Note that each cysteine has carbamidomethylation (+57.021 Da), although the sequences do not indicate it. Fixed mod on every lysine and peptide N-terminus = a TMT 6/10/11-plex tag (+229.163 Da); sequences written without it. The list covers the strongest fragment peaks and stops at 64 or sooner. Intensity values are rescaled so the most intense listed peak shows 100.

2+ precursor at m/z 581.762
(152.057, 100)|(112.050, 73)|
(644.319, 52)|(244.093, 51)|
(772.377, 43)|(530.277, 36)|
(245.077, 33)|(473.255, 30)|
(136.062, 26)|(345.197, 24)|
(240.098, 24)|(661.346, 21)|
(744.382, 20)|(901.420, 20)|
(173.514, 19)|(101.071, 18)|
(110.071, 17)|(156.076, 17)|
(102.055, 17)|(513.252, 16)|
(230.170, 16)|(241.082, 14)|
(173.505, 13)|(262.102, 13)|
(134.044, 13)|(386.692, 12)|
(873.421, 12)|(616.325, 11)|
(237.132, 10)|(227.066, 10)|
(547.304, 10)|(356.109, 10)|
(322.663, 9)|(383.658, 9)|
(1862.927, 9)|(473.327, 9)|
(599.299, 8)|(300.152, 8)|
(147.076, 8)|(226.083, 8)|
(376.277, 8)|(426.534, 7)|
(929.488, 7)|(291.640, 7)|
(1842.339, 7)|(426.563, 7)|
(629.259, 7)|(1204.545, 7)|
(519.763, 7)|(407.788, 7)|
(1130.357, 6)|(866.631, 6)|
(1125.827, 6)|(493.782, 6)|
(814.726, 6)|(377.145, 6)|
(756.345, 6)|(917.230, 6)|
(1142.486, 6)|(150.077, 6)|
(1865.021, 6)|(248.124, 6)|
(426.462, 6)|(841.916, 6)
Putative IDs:
* DQGNQEQD: 99%
Modifications: only the fixed ones; Monoisotopic mass: 1161.5101 Da; Cleavages seen: 7 of 7; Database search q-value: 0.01; Termini: one end was not made by the enzyme; Order not fixed by the main ion series: none
Ion assignments: imm Q at 101.071, imm E at 102.055, y1 at 134.044, tag ion at 230.170, y2-H2O at 244.093, y2-NH3 at 245.077, y2 at 262.102, b1 at 345.197, b2 at 473.255, b3-NH3 at 513.252, b3 at 530.277, a4 at 616.325, b4 at 644.319, a5 at 744.382, b5 at 772.377, a6 at 873.421, b6 at 901.420

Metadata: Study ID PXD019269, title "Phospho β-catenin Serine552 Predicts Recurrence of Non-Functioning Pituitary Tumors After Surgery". Biological source: Homo sapiens. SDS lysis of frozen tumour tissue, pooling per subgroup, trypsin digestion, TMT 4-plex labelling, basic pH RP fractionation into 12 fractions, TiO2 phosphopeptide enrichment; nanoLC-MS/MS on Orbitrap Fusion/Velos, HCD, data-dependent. Sample conditions: material: pituitary tumour tissue; clinical group: non-functioning pituitary tumour; extract: TiO2 phosphopeptide enrichment; tmt channels: non-invasive/non-recurrent (126), invasive (127, 129), recurrent (130); fraction: bRPLC fraction 4. The peptides result from digestion with trypsin. For these spectra the fragmentation method was HCD.